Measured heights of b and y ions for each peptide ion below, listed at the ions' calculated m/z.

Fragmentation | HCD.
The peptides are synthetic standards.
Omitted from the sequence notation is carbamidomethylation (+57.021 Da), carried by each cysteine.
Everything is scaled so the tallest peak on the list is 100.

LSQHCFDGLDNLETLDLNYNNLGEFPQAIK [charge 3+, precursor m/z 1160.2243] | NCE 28
147.11 18 y1
201.12 4 b2
260.20 11 y2
331.23 17 y3
466.24 5 b4
556.35 100 y5
587.25 6 b10(2+)
626.27 5 b5
644.27 20 b11(2+)
700.82 22 b12(2+)
703.41 44 y6
754.38 5 y13(2+)
765.34 10 b13(2+)
773.34 11 b6
815.86 16 b14(2+)
832.46 13 y7
872.40 4 b15(2+)
888.37 18 b7
889.48 73 y8
929.92 25 b16(2+)
945.39 10 b8
1002.56 23 y9
1043.48 8 b18(2+)
1058.47 21 b9
1116.60 19 y10
1125.01 13 b19(2+)
1173.50 20 b10
1230.65 41 y11
1287.54 20 b11
1295.60 7 b22(2+)
1393.71 25 y12
1400.63 23 b12
1507.75 24 y13
1529.67 22 b13
1620.84 7 y14
1630.72 7 b14
1735.86 10 y15
1743.80 7 b15

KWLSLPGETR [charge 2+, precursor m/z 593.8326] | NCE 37
175.12 100 y1
276.17 10 y2
315.18 2 b2
428.27 2 b3
462.23 1 y4
559.28 18 y5
628.38 5 b5
672.37 5 y6
759.40 22 y7
872.48 29 y8
1058.56 16 y9

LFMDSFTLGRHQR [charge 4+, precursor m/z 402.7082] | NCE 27
175.12 9 y1
220.62 1 y3(2+)
256.15 1 y6(3+)
261.16 12 b2
289.84 3 y7(3+)
303.18 2 y2
327.18 24 y5(2+)
338.86 1 y8(3+)
383.73 51 y6(2+)
392.20 1 b3
434.25 100 y7(2+)
440.24 5 y3
507.23 3 b4
507.78 15 y8(2+)
551.30 25 y9(2+)
594.26 4 b5
608.81 49 y10(2+)
653.36 1 y5
674.33 11 y11(2+)
741.33 1 b6

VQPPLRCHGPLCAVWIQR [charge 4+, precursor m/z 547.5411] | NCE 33
175.12 17 y1
228.13 36 b2
301.67 4 y4(2+)
303.18 17 y2
416.26 33 y3
523.27 7 b9(2+)
523.28 7 y8(2+)
571.81 4 y9(2+)
600.32 1 y10(2+)
602.34 100 y4
621.66 8 y15(3+)
628.34 5 b11(2+)
654.01 41 y16(3+)
701.41 19 y5
708.36 11 b12(2+)
743.87 12 b13(2+)
772.45 19 y6
793.41 6 b14(2+)
931.99 24 y15(2+)
932.48 43 y7
988.51 2 b8
1045.54 7 b9
1045.56 7 y8
1199.64 2 y10

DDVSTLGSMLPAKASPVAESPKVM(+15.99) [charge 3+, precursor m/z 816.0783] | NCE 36
166.05 52 y1
231.06 83 b2
265.12 29 y2
330.13 70 b3
393.22 12 y3
417.16 21 b4
487.25 18 y9(2+)
490.27 100 y4
577.30 43 y5
630.34 14 y12(2+)
665.86 9 y13(2+)
706.34 19 y6
714.38 61 y14(2+)
770.92 16 y15(2+)
777.38 45 y7
836.44 8 y16(2+)
876.45 23 y8
879.96 9 y17(2+)
908.47 41 y18(2+)
973.50 46 y9
1060.53 17 y10
1131.57 18 y11
1427.76 17 y14

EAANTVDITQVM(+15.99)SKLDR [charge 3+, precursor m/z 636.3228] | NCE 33
175.12 43 y1
201.09 44 b2
272.12 4 b3
290.15 12 y2
383.20 6 y6(2+)
403.23 24 y3
432.73 14 y7(2+)
487.21 4 b5
496.76 14 y8(2+)
531.32 11 y4
547.29 77 y9(2+)
603.83 30 y10(2+)
618.36 42 y5
661.34 100 y11(2+)
710.88 42 y12(2+)
761.40 31 y13(2+)
765.39 55 y6
809.41 11 b15(2+)
818.42 6 y14(2+)
853.94 15 y15(2+)
864.46 45 y7
889.46 4 y16(2+)
992.52 28 y8
1093.57 44 y9
1206.65 10 y10
1321.68 19 y11

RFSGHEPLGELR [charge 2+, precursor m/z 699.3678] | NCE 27
175.12 31 y1
288.20 100 y2
474.27 6 y4
555.77 10 b10(2+)
585.29 8 b5
612.31 11 b11(2+)
684.40 44 y6
714.33 60 b6
813.45 6 y7
1110.53 86 b10
1223.62 22 b11
1241.63 20 y11